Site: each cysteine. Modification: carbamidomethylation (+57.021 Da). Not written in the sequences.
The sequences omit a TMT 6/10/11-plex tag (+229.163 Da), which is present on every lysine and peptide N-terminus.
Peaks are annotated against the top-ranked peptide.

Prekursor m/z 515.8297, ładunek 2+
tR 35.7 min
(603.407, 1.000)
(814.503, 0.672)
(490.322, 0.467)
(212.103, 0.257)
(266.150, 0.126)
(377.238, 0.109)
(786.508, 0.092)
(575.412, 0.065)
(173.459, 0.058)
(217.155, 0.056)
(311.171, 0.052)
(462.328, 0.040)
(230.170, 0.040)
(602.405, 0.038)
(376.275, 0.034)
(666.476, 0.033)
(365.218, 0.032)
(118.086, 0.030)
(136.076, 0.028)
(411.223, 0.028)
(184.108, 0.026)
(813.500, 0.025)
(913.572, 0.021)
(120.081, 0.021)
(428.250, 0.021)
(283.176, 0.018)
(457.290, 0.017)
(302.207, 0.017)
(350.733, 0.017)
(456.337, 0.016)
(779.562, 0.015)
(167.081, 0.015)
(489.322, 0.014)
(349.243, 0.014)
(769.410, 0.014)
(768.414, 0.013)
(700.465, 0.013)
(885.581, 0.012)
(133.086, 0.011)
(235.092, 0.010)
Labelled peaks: y1 118.09; y2 217.16; y4 428.25; b1 377.24; b2 490.32; b3 603.41; b4 700.47; b5 814.50; b6 913.57; y4-NH3 411.22; a1 349.24; a2 462.33; a3 575.41; a5 786.51; a6 885.58; int PN-CO 184.11; int PN 212.10; int PNV 311.17; imm(F) 120.08; whole tag 230.17
Sequences that fit:
* FIIPNVV	very high
Formula: C48[13C]4H84N9[15N]O11
Mass error: +2.2 ppm
Explained intensity: 85%
Measured neutral mass: 1029.645 Da

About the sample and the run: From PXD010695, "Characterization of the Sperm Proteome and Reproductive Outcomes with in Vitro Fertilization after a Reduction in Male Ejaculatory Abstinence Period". Organism(s): Homo sapiens. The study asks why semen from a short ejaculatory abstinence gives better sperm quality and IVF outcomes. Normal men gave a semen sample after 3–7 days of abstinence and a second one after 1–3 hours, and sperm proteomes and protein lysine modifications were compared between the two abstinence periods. Sample details: material: sperm from semen; clinical group: normal. Enzyme used for proteolysis: trypsin. Acquisition details: instrument Orbitrap Fusion, fragmentation HCD.